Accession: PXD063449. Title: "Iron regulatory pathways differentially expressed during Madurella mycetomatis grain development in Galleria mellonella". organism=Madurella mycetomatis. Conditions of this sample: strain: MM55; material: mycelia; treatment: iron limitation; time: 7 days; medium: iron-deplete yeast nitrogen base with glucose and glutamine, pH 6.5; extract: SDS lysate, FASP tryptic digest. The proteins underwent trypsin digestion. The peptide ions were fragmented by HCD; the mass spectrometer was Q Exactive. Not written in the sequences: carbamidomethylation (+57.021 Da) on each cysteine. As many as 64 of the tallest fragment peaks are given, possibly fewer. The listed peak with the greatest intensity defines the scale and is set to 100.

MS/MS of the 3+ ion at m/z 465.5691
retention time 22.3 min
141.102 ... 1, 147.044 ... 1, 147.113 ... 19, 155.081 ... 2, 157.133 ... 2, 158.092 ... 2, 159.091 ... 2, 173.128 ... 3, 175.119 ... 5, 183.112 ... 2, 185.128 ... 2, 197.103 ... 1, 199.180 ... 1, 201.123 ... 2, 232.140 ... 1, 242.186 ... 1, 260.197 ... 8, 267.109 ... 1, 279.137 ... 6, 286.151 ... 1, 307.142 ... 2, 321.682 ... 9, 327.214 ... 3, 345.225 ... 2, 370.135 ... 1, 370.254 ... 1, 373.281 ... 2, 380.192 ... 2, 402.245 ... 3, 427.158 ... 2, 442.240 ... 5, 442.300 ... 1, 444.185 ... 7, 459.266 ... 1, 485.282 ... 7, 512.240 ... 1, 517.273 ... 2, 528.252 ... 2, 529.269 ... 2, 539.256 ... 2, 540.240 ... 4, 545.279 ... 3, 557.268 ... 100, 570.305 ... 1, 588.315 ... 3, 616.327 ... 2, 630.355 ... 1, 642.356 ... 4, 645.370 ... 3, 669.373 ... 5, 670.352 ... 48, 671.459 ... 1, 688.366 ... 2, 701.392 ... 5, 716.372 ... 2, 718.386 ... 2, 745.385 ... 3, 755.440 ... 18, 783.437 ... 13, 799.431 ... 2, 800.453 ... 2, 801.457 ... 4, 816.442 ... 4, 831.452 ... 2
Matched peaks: y1 +R = 175.119, y2 +G = 232.140, y5 +QNA = 545.279, b3 +IEH = 380.192, y1-NH3 = 158.092, y3-NH3 = 286.151, y5-NH3 = 528.252, immonium W = 159.091
Ranked matches:
1) IEHWNVAQNAGR, 0.90
Molecular formula: C60H91N21O18
Monoisotopic mass: 1393.6851 Da
Error: +0.3 ppm
Share of listed intensity explained: 5%
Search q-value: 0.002
Protein: Apoptosis-inducing factor 1 (MMYC01_208310, A0A175VVJ6)
Position in protein: 425-436
Residues the ladder does not order: I1-H3, W4-A7, Q8-A10
Probably mixed in: IGRDDILK/2 at m/z 465.27, with y1 = 147.113, y2 = 260.197, b3 = 327.214, y3 = 373.281, b4 = 442.240, b5 = 557.268, b6 = 670.352, b7 = 783.437